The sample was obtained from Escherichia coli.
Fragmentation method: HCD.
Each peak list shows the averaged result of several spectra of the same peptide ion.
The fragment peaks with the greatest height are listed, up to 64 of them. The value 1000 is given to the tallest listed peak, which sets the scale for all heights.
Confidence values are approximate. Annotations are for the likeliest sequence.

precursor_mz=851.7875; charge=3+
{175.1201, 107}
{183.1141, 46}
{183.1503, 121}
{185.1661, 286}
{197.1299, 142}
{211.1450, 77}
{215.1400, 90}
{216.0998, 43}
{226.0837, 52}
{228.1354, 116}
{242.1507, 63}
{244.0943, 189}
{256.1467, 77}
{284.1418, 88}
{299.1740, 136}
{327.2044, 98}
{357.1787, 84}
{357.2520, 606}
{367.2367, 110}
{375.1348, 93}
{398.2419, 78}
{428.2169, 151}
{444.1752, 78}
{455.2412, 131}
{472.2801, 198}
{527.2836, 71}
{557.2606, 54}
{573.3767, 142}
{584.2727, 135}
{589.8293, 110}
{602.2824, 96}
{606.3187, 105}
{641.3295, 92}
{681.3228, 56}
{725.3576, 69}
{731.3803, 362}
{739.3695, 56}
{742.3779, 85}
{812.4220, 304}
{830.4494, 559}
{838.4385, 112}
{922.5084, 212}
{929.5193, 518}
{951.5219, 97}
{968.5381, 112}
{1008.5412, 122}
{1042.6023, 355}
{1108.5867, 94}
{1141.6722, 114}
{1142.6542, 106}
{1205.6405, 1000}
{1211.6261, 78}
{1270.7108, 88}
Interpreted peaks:
y3 +PLK: 357.2520
y4 +D: 472.2801
y6 +C[Carbamidomethyl]V: 731.3803
y7 +V: 830.4494
y8 +V: 929.5193
y9 +L: 1042.6023
y10 +V: 1141.6722
y11 +E: 1270.7108
b3 +IVN: 327.2044
b4 +A: 398.2419
b5 +E: 527.2836
b6 +N: 641.3295
b7 +T: 742.3779
b9 +LL: 968.5381
b7-NH3: 725.3576
b8-NH3: 838.4385
b9-NH3: 951.5219
a2: 185.1661
int(PL-CO): 183.1503
int(TL-H2O): 197.1299
int(PL): 211.1450
int(TL): 215.1400
int(NT): 216.0998
int(EN-H2O): 226.0837
int(EN): 244.0943
int(C[Carbamidomethyl]VD): 375.1348
Hits: {"IVNAENTLLN[Deamidated]EAEVLVVC[Carbamidomethyl]VDPLK": "90%", "IVNAEN[Deamidated]TLLNEAEVLVVC[Carbamidomethyl]VDPLK": "5%"}
PTMs: deamidation on N10 and carbamidomethylation on C18; Calculated monoisotopic mass: 2552.3408 Da; Intensity explained: 55%; Protein: Acyl-CoA thioester hydrolase YbgC (ybgC, P0A8Z3); Location: 96-118; Species: Escherichia coli